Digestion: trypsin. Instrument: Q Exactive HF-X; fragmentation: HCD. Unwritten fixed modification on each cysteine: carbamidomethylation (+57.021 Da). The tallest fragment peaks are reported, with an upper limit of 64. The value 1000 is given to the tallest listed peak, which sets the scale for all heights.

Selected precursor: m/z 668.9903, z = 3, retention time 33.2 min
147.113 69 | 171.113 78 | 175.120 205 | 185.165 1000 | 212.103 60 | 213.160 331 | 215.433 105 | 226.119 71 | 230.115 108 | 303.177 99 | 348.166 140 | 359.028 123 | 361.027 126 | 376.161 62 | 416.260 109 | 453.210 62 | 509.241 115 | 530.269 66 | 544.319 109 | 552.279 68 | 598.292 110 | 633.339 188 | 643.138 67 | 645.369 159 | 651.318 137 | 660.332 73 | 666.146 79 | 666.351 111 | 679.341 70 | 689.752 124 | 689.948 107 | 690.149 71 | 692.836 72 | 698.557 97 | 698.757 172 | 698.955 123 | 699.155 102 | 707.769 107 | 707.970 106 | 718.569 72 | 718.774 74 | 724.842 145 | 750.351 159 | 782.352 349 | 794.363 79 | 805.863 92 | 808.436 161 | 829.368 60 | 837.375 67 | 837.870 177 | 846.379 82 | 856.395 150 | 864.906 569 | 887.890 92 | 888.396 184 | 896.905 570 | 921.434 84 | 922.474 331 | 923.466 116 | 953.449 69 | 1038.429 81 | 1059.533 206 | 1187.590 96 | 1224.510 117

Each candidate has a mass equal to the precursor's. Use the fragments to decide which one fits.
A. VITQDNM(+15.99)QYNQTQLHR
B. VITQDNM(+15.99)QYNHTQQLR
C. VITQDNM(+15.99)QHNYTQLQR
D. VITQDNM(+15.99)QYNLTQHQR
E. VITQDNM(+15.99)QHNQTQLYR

Result: C, VITQDNM(+15.99)QHNYTQLQR. Compare the matched b and y ions: 10 for A, 13 for B, 16 for C, 11 for D and 12 for E.

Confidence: 99%
Explained peaks: y1 175.120 | a2 185.165 | internal TQ-H2O 212.103 | b2 213.160 | internal TQ 230.115 | y2 303.177 | y3 416.260 | y8++ 530.269 | y4 544.319 | y5 645.369 | y11-CH4SO++ 692.836 | y11++ 724.842 | y12-CH4SO++ 750.351 | y12++ 782.352 | y6 808.436 | y13-H2O++ 837.375 | y13-NH3++ 837.870 | y13++ 846.379 | y14-CH4SO++ 864.906 | y14-H2O++ 887.890 | y14-NH3++ 888.396 | y14++ 896.905 | y7 922.474 | y15++ 953.449 | y8 1059.533 | y9 1187.590